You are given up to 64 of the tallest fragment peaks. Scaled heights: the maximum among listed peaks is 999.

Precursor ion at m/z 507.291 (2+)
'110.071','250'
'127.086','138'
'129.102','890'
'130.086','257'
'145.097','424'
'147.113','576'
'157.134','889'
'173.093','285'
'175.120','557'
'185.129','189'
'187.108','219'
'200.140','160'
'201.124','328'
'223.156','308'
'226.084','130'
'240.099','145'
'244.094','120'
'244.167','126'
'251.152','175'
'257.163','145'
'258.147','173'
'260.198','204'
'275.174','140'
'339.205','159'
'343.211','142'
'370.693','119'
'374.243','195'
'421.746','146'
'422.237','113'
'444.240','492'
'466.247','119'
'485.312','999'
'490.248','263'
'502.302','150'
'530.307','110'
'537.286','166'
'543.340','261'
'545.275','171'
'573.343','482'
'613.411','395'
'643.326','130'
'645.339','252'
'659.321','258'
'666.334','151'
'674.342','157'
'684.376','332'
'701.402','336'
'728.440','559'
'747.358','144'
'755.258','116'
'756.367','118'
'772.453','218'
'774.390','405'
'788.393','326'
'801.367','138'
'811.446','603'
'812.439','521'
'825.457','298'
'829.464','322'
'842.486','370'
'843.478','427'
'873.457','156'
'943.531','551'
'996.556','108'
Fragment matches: 147.113 y1, 260.198 y2, 374.243 y3, 502.302 y4, 573.343 y5, 701.402 y6, 829.464 y7, 185.129 b2, 129.102 y1-H2O, 130.086 y1-NH3, 684.376 y6-NH3, 812.439 y7-NH3, 157.134 a2
Putative IDs:
1) AIQQAQNLK - 0.99
Modifications: none | Calculated mass: 1012.5665 Da | Intensity explained: 29% | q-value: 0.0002 | Protein: Hemocyanin/hexamerin middle domain-containing protein (g.21749, A0A1B6FNL6) | Residues whose order the peaks leave open: A1-I2
Further peaks fit a co-eluting peptide: ATNDKPLQK, charge 2, m/z 507.78; its peaks: 173.093 b2, 275.174 y2, 485.312 y4, 613.411 y5, 728.440 y6, 842.486 y7, 943.531 y8

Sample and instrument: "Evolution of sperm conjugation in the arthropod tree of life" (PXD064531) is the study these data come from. Recorded for this sample: organism: Cuerna striata; material: spermatostyles (pooled from several males); extract: SDS-PAGE gel slice, in-gel tryptic digest; fraction: gel slice 2. Protease used: trypsin. Data were collected on Orbitrap Fusion Lumos.